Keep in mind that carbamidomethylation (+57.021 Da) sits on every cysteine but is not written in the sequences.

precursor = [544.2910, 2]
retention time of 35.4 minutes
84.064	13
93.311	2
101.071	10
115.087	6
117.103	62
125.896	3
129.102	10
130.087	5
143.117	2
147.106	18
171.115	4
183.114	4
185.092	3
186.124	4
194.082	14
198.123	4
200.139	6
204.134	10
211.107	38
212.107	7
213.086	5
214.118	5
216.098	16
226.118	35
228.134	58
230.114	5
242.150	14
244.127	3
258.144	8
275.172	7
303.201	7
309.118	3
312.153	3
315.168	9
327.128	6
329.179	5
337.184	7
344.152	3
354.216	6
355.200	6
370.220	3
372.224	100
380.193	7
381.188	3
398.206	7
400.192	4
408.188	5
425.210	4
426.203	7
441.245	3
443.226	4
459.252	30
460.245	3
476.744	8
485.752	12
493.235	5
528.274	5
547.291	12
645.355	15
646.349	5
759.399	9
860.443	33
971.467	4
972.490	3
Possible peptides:
1. VQTNVSSPQK (very strong, 99%)
Mods: none
Formula: C45H78N14O17
Share of listed intensity explained: 65%
Backbone bonds with an ion: 6 of 9
Protein: Small ribosomal subunit protein uS12 (rpsL, Q04MH9)
Location: 34-43
Residues the ladder does not order: V1-Q2, V5-S6, Q9-K10
What each peak is: immonium Q = 101.071 | y1-H2O = 129.102 | y1-NH3 = 130.087 | internal SP = 185.092 | internal NV-CO = 186.124 | internal PQ-CO = 198.123 | a2 = 200.139 | b2-NH3 = 211.107 | internal NV = 214.118 | internal TN = 216.098 | internal PQ = 226.118 | b2 = 228.134 | internal QT = 230.114 | y2-NH3 = 258.144 | y2 = 275.172 | b3-NH3 = 312.153 | internal TNV = 315.168 | b3 = 329.179 | y3-H2O = 354.216 | y3-NH3 = 355.200 | y3 = 372.224 | b4-H2O = 425.210 | b4-NH3 = 426.203 | y4-H2O = 441.245 | b4 = 443.226 | y4 = 459.252 | y9-H2O(2+) = 485.752 | y5-H2O = 528.274 | y6 = 645.355 | y7 = 759.399 | y8 = 860.443 | y9-NH3 = 971.467

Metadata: Species in the dataset: Streptococcus pneumoniae TIGR4 and Streptococcus pneumoniae D39. Enzyme: trypsin. Recorded on Q Exactive HF.